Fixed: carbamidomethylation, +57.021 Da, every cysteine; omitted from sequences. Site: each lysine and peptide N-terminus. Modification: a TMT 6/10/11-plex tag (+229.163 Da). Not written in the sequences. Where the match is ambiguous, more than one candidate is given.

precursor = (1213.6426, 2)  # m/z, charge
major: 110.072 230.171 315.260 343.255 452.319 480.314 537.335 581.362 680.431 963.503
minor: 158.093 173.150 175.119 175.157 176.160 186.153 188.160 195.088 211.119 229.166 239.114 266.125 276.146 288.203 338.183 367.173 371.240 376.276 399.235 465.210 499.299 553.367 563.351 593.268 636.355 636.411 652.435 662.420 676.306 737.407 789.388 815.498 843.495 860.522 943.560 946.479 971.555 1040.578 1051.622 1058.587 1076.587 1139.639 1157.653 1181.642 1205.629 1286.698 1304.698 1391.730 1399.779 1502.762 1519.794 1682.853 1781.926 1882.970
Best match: LHTVYQSVELPETHQM(ox)LR (confidence 99%)
PTMs: oxidation on M16
Chemical formula: C104[13C]4H173N28[15N]O32S
Calculated monoisotopic mass: 2425.2627 Da
Measured neutral mass: 2425.271 Da
Fragment assignments: 110.07: imm. H, 158.09: y1-NH3, 175.12: y1, 211.12: int(HT-CO), 230.17: whole tag, 239.11: int(HT), 266.13: int(HQ), 288.20: y2, 315.26: a1, 338.18: int(HTV), 343.26: b1, 367.17: int(THQ), 371.24: y3-CH4SO, 452.32: a2, 465.21: int(PETH), 480.31: b2, 499.30: y4-CH4SO, 553.37: a3, 563.35: b3-H2O, 581.36: b3, 593.27: int(PETHQ), 636.36: y5-CH4SO, 652.44: a4, 662.42: b4-H2O, 680.43: b4, 737.41: y6-CH4SO, 815.50: a5, 843.50: b5, 943.56: a6, 963.50: y8-CH4SO, 971.56: b6, 1040.58: b7-H2O, 1058.59: b7, 1076.59: y9-CH4SO, 1139.64: b8-H2O, 1157.65: b8, 1181.64: precursor-CH4SO++, 1205.63: y10-CH4SO, 1286.70: b9, 1304.70: y11-CH4SO, 1391.73: y12-CH4SO, 1399.78: b10, 1519.79: y13-CH4SO, 1682.85: y14-CH4SO, 1781.93: y15-CH4SO, 1882.97: y16-CH4SO

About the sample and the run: This sample is of Mus musculus origin. Sample details: material: skeletal muscle. The peptides result from digestion with trypsin. Instrument of acquisition: Q Exactive HF.